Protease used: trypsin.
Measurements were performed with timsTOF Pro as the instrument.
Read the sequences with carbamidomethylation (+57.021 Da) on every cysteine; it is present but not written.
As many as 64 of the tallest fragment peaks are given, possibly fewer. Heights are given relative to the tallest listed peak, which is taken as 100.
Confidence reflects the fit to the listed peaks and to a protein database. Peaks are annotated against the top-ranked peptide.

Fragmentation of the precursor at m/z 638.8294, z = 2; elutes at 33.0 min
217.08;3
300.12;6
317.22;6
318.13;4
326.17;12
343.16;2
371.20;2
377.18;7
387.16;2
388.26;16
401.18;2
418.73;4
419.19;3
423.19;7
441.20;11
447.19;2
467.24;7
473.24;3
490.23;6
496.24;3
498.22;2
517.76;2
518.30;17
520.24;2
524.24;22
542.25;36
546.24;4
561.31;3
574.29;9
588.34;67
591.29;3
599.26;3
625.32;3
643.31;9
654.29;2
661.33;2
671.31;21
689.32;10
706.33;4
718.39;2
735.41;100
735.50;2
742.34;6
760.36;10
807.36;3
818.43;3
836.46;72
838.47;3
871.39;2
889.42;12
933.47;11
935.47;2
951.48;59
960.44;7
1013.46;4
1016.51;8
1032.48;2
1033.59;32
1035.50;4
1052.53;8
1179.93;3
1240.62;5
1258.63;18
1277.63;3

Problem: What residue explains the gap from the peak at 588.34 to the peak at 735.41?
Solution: The peaks are 147.07 apart, matching phenylalanine (F) with residue mass 147.07.

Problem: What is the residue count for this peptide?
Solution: A total of 12 residues.

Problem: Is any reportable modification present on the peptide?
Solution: Yes, it is modified: cyclisation to pyroglutamate on the N-terminus.

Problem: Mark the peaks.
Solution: 317.22 (y3), 388.26 (y4), 588.34 (y6), 735.41 (y7), 836.46 (y8), 418.73 (y8++), 951.48 (y9), 1052.53 (y10), 326.17 (b3), 441.20 (b4), 542.25 (b5), 689.32 (b6), 760.36 (b7), 960.44 (b9), 933.47 (y9-H2O), 467.24 (y9-H2O++), 1035.50 (y10-NH3), 517.76 (y10-H2O++), 423.19 (b4-H2O), 524.24 (b5-H2O), 671.31 (b6-H2O), 742.34 (b7-H2O), 871.39 (b8-H2O), 1013.46 (b10-H2O), 217.08 (internal-TD), 300.12 (internal-TDT-H2O), 318.13 (internal-TDT), 343.16 (internal-AEAA), 371.20 (internal-EAAV)

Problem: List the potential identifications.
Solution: (-17.03)-QITDTFAEAAVK
Probability: 99%
Also possible: none found

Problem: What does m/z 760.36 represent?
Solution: Peak m/z 760.36 -> b7: the first 7 residues (QITDTFA), charge 1+.

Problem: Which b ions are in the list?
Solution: b3, b4, b5, b6, b7 and b9.